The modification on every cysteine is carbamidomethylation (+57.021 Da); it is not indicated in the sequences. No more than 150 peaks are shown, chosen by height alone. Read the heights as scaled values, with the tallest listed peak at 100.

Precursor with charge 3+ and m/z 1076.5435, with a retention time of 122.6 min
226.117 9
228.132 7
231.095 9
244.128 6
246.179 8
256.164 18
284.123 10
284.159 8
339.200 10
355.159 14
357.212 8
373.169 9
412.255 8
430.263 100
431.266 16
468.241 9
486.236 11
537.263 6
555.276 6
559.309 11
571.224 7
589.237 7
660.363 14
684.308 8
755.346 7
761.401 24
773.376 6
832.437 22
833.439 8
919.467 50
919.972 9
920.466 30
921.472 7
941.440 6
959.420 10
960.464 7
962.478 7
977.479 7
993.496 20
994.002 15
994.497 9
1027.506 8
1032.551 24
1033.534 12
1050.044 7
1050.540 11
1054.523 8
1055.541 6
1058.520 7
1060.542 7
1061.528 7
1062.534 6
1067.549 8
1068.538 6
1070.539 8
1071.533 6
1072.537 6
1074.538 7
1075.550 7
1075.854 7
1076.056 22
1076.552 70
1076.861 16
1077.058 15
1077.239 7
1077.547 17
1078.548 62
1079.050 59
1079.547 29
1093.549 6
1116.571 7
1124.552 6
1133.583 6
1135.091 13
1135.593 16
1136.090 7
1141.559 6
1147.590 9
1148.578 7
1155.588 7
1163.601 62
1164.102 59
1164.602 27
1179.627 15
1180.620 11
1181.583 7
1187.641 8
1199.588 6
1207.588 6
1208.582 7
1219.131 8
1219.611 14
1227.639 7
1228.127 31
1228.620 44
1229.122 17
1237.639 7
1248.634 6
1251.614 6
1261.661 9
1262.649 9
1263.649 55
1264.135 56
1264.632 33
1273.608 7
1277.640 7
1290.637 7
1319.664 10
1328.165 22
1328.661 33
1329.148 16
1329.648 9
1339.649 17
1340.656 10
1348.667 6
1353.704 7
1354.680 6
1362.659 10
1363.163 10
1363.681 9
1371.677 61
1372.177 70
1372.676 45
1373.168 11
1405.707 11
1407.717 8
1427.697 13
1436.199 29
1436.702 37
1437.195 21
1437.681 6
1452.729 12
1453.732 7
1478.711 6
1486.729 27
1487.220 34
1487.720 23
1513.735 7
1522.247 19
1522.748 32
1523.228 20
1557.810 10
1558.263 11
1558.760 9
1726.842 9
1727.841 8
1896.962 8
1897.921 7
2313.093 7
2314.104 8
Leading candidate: IAATESQ(deam)AEGIGLFRTELCFLSATTEPSVK
P(correct): 0.98
Calculated mass: 3226.6068 Da
Intensity explained: 66%
Measured neutral mass: 3226.609 Da
Order not fixed by the main ion series: I1-A2, F14-E17, P27-S28, V29-K30
Assigned peaks:
226.12,int AAT-H2O
228.13,int GIG
231.10,int TE
244.13,int AAT
246.18,y2
256.16,b3
284.16,int PSV
339.20,b4-H2O
357.21,b4
373.17,int AATE
412.26,y4-H2O
430.26,y4
431.27,y4 isotope
468.24,b5-H2O
555.28,b6-H2O
559.31,y5
684.31,b7-H2O
755.35,b8-H2O
761.40,y7
832.44,y8
833.44,y8 isotope
919.47,y9
920.47,y9 isotope
921.47,y9 2nd isotope
959.42,b10
993.50,y17++
994.00,y17++ isotope
994.50,y17++ 2nd isotope
1032.55,y10
1050.04,y18++
1050.54,y18++ isotope
1070.54,p-H2O+++
1078.55,y19++
1079.05,y19++ isotope
1079.55,y19++ 2nd isotope
1135.09,y20++
1135.59,y20++ isotope
1136.09,y20++ 2nd isotope
1163.60,y21++
1164.10,y21++ isotope
1164.60,y21++ 2nd isotope
1179.63,y11
1180.62,y11 isotope
1219.13,y22-H2O++
1219.61,y22-NH3++
1228.13,y22++
1228.62,y22++ isotope
1229.12,y22++ 2nd isotope
1263.65,y23++
1328.17,y24++
1328.66,y24++ isotope
1339.65,y12
1340.66,y12 isotope
1362.66,y25-H2O++
1363.16,y25-H2O++ isotope
1371.68,y25++
1372.18,y25++ isotope
1372.68,y25++ 2nd isotope
1373.17,y25++ 3rd isotope
1427.70,y26-NH3++
1436.20,y26++
1436.70,y26++ isotope
1437.20,y26++ 2nd isotope
1452.73,y13
1453.73,y13 isotope
1486.73,y27++
1487.22,y27++ isotope
1487.72,y27++ 2nd isotope
1513.74,y28-NH3++
1522.25,y28++
1522.75,y28++ isotope

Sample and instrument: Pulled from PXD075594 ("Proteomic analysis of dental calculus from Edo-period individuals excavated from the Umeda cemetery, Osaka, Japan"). Experimental condition: organism: Homo sapiens; material: dental calculus (archaeological). The proteins underwent trypsin digestion. Instrument used: Q Exactive Plus. Fragmentation used: HCD.